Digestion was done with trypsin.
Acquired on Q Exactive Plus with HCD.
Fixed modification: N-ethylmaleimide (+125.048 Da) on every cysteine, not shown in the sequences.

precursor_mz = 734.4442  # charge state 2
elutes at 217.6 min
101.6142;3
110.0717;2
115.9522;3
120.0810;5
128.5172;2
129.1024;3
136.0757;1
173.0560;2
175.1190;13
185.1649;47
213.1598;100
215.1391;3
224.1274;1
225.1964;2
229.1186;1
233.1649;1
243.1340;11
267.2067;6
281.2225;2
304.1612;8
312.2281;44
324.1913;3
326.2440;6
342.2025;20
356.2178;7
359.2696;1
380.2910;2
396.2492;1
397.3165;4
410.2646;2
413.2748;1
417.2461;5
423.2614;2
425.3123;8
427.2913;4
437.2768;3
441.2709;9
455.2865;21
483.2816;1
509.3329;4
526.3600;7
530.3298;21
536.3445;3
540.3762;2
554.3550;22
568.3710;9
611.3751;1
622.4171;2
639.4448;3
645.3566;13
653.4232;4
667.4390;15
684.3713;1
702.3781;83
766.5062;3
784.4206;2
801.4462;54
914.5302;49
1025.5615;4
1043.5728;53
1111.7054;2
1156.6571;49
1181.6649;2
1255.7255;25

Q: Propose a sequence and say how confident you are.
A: VLVLELVGDLLER (near certain, 99%)

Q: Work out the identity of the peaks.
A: {"int GD": 173.0560, "y1+": 175.1190, "a2+": 185.1649, "b2+": 213.1598, "int LE-CO": 215.1391, "int DL": 229.1186, "int LE": 243.1340, "y2+": 304.1612, "b3+": 312.2281, "int VLE-H2O": 324.1913, "int LVL": 326.2440, "int VLE": 342.2025, "int LEL": 356.2178, "a4+": 397.3165, "y3+": 417.2461, "b4+": 425.3123, "int LVLE": 455.2865, "a5+": 526.3600, "y4+": 530.3298, "b5-H2O+": 536.3445, "b5+": 554.3550, "a6+": 639.4448, "y5+": 645.3566, "b6+": 667.4390, "y6-H2O+": 684.3713, "y6+": 702.3781, "b7+": 766.5062, "y7-NH3+": 784.4206, "y7+": 801.4462, "y8+": 914.5302, "y9-H2O+": 1025.5615, "y9+": 1043.5728, "y10+": 1156.6571, "y11+": 1255.7255}

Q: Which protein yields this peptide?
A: Elongator complex protein 1 (Elp1, Q9VGK7), residues 658 to 670; the same sequence is also encoded elsewhere (other genes: 1).

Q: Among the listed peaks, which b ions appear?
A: b2, b3, b4, b5, b6 and b7.

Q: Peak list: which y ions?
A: y1, y2, y3, y4, y5, y6, y7, y8, y9, y10 and y11.

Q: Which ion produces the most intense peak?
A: The peak at m/z 213.1598 belongs to b2+, i.e. the first 2 residues (VL), charge 1+.